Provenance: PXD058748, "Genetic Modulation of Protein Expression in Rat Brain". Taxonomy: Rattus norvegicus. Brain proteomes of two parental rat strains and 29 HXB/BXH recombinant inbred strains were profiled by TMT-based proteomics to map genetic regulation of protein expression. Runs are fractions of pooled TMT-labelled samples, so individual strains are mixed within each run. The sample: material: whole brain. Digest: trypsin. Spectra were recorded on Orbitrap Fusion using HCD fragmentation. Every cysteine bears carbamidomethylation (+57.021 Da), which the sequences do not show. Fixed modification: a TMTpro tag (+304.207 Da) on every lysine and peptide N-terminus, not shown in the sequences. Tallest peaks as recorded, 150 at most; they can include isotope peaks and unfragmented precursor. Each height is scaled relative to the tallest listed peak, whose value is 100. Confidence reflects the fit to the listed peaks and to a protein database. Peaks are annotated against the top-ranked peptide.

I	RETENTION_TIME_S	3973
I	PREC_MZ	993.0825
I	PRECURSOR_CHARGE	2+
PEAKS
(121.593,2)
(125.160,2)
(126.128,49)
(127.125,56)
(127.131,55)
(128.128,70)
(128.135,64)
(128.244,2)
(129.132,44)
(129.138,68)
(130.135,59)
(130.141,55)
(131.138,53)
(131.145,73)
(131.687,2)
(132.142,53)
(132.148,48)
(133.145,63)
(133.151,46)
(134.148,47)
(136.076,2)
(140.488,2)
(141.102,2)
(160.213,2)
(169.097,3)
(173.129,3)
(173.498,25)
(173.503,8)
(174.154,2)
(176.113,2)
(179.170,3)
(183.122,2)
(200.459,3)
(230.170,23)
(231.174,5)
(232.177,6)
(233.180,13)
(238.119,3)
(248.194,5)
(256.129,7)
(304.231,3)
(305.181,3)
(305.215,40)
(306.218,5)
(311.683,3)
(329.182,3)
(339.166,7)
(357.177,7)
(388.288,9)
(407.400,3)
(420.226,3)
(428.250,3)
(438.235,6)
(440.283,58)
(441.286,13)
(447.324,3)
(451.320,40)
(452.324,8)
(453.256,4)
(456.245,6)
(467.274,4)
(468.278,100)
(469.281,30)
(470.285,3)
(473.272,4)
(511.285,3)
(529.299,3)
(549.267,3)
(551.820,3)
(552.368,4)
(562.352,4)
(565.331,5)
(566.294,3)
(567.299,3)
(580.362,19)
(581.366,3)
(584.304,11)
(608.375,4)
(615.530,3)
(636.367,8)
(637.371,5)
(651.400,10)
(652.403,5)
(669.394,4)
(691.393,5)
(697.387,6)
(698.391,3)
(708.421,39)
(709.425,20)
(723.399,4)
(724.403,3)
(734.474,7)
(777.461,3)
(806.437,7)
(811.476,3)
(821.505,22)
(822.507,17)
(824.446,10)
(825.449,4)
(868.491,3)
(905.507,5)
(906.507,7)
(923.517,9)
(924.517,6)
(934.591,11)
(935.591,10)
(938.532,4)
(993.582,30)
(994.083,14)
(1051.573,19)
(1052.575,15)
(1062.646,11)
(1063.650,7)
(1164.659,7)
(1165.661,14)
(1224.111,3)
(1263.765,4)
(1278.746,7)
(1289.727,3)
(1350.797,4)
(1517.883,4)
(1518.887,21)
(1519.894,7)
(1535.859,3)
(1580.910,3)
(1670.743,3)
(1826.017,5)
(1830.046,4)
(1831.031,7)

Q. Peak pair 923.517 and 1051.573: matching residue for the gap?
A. The match is glutamine (Q): gap 128.056, residue mass 128.059.

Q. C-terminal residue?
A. Lysine, symbol K.

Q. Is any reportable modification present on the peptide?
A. Negative.

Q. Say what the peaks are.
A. y1 (451.32); y2 (580.36); y3 (651.40); y4 (708.42); y5 (821.51); y6 (934.59); y7 (1062.65); y12 (1517.88); b1 (468.28); b2 (565.33); b3 (636.37); b4 (723.40); b5 (824.45); b6 (923.52); b7 (1051.57); b8 (1164.66); y2-H2O (562.35); y4-NH3 (691.39); b5-H2O (806.44); b6-H2O (905.51); a1 (440.28); a3 (608.38); PA-CO internal (141.10); PA internal (169.10); PAS-H2O internal (238.12); PAS internal (256.13); TVQ internal (329.18); PAST internal (357.18); PASTV internal (456.25); PASTVQ internal (584.30); Y immonium (136.08); cleaved tag (305.22); reporter ion (126.13); reporter ion (127.13); reporter ion (127.13); reporter ion (128.13); reporter ion (128.14); reporter ion (129.13); reporter ion (129.14); reporter ion (130.14); reporter ion (130.14); reporter ion (131.14); reporter ion (131.15); reporter ion (132.14); reporter ion (132.15); reporter ion (133.15); reporter ion (133.15); reporter ion (134.15); cleaved tag 13C (306.22); a1 13C (441.29); y1 13C (452.32); b1 13C (469.28); b1 13C2 (470.29); y2 13C (581.37); b3 13C (637.37); y3 13C (652.40); y4 13C (709.43); b4 13C (724.40); y5 13C (822.51); b5 13C (825.45); b6 13C (924.52); y6 13C (935.59); b7 13C (1052.58); y7 13C (1063.65)

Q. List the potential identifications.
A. YPASTVQILGAEK (prob. 0.99)